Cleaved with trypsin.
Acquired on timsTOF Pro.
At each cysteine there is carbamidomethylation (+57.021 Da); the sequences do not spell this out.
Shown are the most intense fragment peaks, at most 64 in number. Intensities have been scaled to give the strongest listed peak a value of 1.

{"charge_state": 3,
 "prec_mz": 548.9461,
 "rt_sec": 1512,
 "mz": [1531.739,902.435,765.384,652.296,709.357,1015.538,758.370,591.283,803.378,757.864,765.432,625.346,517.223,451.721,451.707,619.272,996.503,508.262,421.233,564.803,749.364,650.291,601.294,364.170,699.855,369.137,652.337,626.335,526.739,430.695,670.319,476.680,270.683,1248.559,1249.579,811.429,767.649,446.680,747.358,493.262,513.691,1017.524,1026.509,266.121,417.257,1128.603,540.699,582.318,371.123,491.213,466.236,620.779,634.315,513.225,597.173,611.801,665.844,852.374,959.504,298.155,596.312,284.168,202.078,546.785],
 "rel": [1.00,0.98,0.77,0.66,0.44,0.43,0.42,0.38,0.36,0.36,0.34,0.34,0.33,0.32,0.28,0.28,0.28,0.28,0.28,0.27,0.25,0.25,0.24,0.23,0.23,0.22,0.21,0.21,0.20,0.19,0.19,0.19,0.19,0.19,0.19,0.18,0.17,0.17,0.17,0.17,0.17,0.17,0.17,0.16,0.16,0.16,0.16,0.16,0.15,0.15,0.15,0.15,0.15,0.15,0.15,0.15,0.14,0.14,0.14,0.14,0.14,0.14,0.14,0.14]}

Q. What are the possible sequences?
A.
1. LDSSNIIHICAHHK (99%)

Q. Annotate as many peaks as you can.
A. {"1531.739": "y13", "902.435": "y7", "765.384": "y6", "652.296": "y5", "1015.538": "y8", "758.370": "y13-NH3^2+i", "757.864": "y13-NH3^2", "517.223": "b5", "451.721": "y7^2", "508.262": "y8^2", "421.233": "y3", "564.803": "y9^2", "699.855": "y12-H2O^2", "1128.603": "y9", "284.168": "y2"}

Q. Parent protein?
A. Extracellular matrix protein 1b (A0A8C1QQ71, Cyprinus carpio), residues 283 to 296; number of other genes with the same peptide: 8.

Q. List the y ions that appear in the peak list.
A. y2, y3, y5, y6, y7, y8, y9 and y13.

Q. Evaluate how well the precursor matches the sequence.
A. Taking 548.9473 as the calculated m/z, the error equals -2.3 ppm.

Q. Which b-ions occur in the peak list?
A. b5.